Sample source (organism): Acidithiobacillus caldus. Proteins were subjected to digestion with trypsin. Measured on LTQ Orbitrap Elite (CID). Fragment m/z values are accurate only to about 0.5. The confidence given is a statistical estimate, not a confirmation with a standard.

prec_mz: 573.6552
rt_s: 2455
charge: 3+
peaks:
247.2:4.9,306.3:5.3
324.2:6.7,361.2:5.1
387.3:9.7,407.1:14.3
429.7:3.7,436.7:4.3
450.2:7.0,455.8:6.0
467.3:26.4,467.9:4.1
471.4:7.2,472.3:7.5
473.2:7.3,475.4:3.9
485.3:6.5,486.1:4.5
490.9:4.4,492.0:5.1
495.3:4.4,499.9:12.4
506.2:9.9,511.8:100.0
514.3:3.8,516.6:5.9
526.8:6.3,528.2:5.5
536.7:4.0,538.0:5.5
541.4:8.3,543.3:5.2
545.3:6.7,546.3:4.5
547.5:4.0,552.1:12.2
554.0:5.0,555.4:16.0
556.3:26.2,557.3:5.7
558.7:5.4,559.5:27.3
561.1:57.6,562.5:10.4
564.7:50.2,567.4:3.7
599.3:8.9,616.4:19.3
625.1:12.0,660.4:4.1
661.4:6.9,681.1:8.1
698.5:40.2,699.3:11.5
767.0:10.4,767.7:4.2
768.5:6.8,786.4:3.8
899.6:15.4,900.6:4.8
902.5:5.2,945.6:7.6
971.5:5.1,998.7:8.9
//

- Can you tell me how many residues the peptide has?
  15 amino acid residues.

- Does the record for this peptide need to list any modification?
  None.

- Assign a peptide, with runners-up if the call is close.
  SVHFQPIPSQPGLRR (confidence 99%)

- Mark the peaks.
  324.2 (b3+), 407.1 (y7++), 455.8 (y8++), 471.4 (b4+), 511.8 (y13+++), 561.1 (y10++), 599.3 (b5+), 625.1 (y11++), 698.5 (y12++), 767.0 (y13++)

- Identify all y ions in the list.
  y7, y8, y10, y11, y12 and y13.

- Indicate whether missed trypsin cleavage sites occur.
  1, after R14.

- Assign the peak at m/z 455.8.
  You are looking at y8++ at m/z 455.8, which corresponds to the last 8 residues (PSQPGLRR), charge 2+.

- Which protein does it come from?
  Phenylalanine--tRNA ligase beta subunit (pheT, A0A1E7YRB0), residues 693 to 707.